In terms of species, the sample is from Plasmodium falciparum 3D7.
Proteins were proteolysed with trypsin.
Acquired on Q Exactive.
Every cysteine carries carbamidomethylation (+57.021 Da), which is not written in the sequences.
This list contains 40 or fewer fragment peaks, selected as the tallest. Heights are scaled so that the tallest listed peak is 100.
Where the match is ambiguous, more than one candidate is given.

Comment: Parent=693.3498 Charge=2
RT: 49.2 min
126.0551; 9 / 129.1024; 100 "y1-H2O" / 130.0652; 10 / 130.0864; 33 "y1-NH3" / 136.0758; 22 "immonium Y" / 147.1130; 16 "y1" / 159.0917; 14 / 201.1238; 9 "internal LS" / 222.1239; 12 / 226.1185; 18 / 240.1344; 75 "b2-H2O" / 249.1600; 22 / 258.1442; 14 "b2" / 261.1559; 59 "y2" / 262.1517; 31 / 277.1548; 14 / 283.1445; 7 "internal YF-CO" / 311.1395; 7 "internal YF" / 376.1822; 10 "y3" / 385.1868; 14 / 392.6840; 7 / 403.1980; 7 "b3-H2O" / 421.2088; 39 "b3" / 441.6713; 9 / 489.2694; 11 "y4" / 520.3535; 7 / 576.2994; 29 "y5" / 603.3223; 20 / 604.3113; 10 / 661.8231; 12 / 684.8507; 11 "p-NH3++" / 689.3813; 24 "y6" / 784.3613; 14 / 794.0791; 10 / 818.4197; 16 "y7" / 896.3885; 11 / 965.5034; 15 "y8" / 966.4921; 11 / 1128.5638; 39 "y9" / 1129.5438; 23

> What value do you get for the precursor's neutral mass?
First m/z − 1.00728, then × 2: 1384.685 Da.

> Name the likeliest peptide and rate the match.
EKYFELSLDNK
Probability: 0.99